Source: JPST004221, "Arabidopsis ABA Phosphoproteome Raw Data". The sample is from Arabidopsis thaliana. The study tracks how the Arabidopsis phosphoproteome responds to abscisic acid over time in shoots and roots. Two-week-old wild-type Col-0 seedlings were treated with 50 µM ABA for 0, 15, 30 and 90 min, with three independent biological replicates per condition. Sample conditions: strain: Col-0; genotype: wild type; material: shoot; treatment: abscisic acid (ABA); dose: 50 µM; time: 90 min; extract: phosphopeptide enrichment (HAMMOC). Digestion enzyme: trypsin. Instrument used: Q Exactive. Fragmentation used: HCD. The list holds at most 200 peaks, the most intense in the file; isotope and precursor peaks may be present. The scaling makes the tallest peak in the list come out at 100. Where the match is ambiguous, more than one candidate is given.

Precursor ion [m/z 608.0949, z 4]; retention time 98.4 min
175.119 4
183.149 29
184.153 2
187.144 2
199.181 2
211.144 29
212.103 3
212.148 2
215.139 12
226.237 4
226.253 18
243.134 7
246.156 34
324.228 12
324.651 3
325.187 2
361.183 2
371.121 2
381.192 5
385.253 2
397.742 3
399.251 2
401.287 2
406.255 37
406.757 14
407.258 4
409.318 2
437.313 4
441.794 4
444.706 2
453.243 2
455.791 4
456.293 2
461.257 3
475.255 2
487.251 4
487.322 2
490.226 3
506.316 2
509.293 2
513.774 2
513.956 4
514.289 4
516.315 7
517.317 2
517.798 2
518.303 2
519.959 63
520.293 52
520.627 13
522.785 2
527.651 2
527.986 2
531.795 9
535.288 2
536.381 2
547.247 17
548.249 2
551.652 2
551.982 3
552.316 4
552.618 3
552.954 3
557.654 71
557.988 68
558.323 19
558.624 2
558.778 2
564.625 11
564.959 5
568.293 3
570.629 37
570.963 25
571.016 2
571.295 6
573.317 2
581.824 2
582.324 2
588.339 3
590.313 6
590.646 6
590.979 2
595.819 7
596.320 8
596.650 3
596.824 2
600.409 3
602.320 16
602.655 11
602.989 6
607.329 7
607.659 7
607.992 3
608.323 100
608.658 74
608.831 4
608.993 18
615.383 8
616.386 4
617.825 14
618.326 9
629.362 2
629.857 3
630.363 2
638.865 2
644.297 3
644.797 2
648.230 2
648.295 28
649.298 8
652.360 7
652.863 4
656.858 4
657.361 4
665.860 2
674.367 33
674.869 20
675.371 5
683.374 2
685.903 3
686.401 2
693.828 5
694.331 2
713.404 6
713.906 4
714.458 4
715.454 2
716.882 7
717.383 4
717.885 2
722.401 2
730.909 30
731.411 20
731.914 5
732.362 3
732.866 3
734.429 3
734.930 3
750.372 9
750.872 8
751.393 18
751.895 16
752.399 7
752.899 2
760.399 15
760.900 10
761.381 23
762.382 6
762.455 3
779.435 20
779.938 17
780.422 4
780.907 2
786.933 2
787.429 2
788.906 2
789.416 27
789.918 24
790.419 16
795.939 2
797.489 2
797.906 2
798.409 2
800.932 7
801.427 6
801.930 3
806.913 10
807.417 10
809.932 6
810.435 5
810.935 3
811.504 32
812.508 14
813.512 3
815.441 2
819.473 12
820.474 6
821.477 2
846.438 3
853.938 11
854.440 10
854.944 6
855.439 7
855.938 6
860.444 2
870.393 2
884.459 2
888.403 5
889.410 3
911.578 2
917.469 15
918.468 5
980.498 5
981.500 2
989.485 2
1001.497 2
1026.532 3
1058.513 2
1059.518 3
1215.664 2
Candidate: KDFNLPQHPLIESVPNLQVIK (probable, 90%)
Modifications: none | Monoisotopic mass: 2428.3478 Da | Cleavages seen: 9 of 20 | Organism: Arabidopsis thaliana
Annotated peaks: 397.742 [y(7)-NH3^2] | 406.255 [y(7)^2] | 406.757 [y(7)^2 iso1] | 407.258 [y(7)^2 iso2] | 455.791 [y(8)^2] | 456.293 [y(8)^2 iso1] | 487.322 [y(4)] | 595.819 [b(10)^2] | 596.320 [b(10)^2 iso1] | 596.824 [b(10)^2 iso2] | 600.409 [y(5)] | 652.360 [b(11)^2] | 652.863 [b(11)^2 iso1] | 714.458 [y(6)] | 716.882 [b(12)^2] | 717.383 [b(12)^2 iso1] | 717.885 [b(12)^2 iso2] | 751.393 [b(13)-H2O^2] | 751.895 [b(13)-H2O^2 iso1] | 752.399 [b(13)-H2O^2 iso2] | 752.899 [b(13)-H2O^2 iso3] | 760.399 [b(13)^2] | 760.900 [b(13)^2 iso1] | 800.932 [b(14)-H2O^2] | 801.427 [b(14)-H2O^2 iso1] | 801.930 [b(14)-H2O^2 iso2] | 809.932 [b(14)^2] | 810.435 [b(14)^2 iso1] | 810.935 [b(14)^2 iso2] | 811.504 [y(7)] | 812.508 [y(7) iso1] | 813.512 [y(7) iso2] | 980.498 [b(8)] | 981.500 [b(8) iso1]
Another precursor seems to contribute: LEGDRESTLGFVDLLR (3+, m/z 607.32): 175.119 [y(1)] | 243.134 [b(2)] | 401.287 [y(3)] | 516.315 [y(4)] | 615.383 [y(5)] | 762.455 [y(6)] | 819.473 [y(7)] | 888.403 [b(8)] | 1058.513 [b(10)]